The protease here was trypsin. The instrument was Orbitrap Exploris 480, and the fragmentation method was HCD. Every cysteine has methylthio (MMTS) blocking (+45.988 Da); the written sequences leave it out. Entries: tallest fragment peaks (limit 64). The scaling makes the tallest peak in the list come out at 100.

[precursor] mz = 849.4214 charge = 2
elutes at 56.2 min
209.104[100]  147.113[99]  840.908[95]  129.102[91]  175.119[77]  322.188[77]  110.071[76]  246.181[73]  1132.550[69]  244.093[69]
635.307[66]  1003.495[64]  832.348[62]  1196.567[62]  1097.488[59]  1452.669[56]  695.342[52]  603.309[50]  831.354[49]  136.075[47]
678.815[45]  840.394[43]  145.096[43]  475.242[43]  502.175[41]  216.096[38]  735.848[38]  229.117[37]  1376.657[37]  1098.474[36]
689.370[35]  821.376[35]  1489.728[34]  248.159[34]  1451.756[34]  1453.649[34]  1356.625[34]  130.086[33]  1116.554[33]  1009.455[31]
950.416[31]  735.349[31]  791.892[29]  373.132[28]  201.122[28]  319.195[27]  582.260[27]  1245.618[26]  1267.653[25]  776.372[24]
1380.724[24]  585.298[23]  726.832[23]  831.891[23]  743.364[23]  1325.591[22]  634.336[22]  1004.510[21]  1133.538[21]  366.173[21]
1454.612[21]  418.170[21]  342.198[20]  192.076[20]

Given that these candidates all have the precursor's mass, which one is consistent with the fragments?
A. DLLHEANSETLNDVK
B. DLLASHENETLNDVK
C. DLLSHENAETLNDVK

Candidate C. b and y ion matches: 13 for A, 13 for B and 17 for C.

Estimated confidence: 0.99
Ion assignments: imm. H = 110.071 | y(1)-H2O = 129.102 | y(1)-NH3 = 130.086 | y(1) = 147.113 | a(2) = 201.122 | b(2) = 229.117 | y(2) = 246.181 | b(3) = 342.198 | y(4) = 475.242 | y(11)++ = 635.307 | y(12)++ = 678.815 | y(6) = 689.370 | b(6) = 695.342 | b(13)++ = 726.832 | b(14)++ = 776.372 | y(14)++ = 791.892 | p-NH3++ = 840.908 | y(9) = 1003.495 | b(9) = 1009.455 | y(10) = 1132.550 | y(12) = 1356.625 | b(13) = 1452.669